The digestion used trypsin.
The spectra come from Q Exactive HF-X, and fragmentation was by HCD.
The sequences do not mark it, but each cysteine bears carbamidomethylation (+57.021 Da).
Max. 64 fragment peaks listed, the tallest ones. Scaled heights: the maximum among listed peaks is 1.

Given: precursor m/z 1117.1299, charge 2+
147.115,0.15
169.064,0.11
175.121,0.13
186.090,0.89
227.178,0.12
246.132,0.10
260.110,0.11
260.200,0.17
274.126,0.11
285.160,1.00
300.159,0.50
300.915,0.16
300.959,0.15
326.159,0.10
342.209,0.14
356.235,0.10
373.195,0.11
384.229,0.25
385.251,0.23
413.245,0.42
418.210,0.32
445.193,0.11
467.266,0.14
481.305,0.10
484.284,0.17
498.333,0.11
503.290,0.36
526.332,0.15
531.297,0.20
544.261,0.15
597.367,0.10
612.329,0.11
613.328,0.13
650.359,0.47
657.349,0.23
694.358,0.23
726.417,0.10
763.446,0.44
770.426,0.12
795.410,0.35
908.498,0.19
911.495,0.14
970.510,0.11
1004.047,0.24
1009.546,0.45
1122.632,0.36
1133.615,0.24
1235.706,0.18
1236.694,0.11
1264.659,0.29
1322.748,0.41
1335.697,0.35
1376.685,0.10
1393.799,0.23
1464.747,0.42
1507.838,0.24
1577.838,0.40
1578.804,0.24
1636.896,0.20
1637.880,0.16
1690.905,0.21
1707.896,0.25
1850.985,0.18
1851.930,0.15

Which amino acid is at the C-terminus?
Arginine, i.e. R.

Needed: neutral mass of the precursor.
Multiplying (m/z − 1.00728) by 2 gives a neutral mass of 2232.245 Da.

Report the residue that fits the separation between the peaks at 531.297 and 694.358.
Between the peaks lies a gap of 163.061, matching tyrosine (Y), for which the residue mass is 163.063.

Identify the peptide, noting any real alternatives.
#1 LADLLAENASLLTLTYLGGER - high

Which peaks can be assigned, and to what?
y1 = 175.12, y4 = 418.21, y5 = 531.30, y6 = 694.36, y7 = 795.41, y8 = 908.50, y9 = 1009.55, y10 = 1122.63, y11 = 1235.71, y12 = 1322.75, y13 = 1393.80, y14 = 1507.84, y15 = 1636.90, y16 = 1707.90, b3 = 300.16, b4 = 413.25, b5 = 526.33, b6 = 597.37, b7 = 726.42, b9 = 911.50, y16-NH3 = 1690.91, a4 = 385.25, a5 = 498.33, internal DLL = 342.21

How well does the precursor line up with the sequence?
From the calculated m/z, 1117.1074, an error of +20.2 ppm follows.

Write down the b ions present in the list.
b3, b4, b5, b6, b7 and b9.

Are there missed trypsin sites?
No, none.

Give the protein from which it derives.
Enoyl-[acyl-carrier-protein] reductase [NADH] (fabI, A0A1D2KV25, Brochothrix thermosphacta), residues 137 to 157.